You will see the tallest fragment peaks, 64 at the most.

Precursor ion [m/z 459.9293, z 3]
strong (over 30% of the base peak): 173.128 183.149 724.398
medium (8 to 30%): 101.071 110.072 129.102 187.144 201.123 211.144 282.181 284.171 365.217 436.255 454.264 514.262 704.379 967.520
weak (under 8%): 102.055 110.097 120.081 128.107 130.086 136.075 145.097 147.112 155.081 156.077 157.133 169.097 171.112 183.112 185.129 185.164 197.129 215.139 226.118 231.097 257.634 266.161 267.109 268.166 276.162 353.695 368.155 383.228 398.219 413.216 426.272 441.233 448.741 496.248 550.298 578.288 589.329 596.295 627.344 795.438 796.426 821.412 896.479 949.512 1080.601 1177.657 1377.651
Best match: TVPLATAPITEHK (0.99)
Molecular formula: C62H104N16O19; Calculated monoisotopic mass: 1376.7664 Da; Matched intensity: 84%; Bond coverage: 11 of 12; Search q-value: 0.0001
Peak assignments: imm E (102.055); imm H (110.072); y1-18 (129.102); y1-17 (130.086); y1 (147.112); int(LA-28) (157.133); int(AP) (169.097); a2 (173.128); b2-18 (183.112); int(PL-28) (183.149); int(LA) (185.129); int(IT-28) (187.144); int(VP) (197.129); b2 (201.123); int(PL) (211.144); int(IT) (215.139); int(TE) (231.097); y4^2+ (257.634); y2-18 (266.161); int(EH) (267.109); int(PLA) (282.181); y2 (284.171); y6-18^2+ (353.695); int(TEH) (368.155); int(PLAT) (383.228); y7^2+ (398.219); y3 (413.216); int(PITE) (441.233); y8^2+ (448.741); int(PLATA) (454.264); y4-18 (496.248); y4 (514.262); int(PITEH) (578.288); y11^2+ (589.329); y5 (627.344); y6 (724.398); y7 (795.438); y8 (896.479); y9-18 (949.512); y9 (967.520); y10 (1080.601); y11 (1177.657)

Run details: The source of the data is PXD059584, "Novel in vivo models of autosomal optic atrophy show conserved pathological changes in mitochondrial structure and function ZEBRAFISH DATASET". The analysed material came from Danio rerio. Sample details: material: larval heads. The sample was digested using trypsin. Which instrument? Q Exactive. Multiply charged fragments may be listed at their singly charged m/z, since the data were charge-deconvoluted.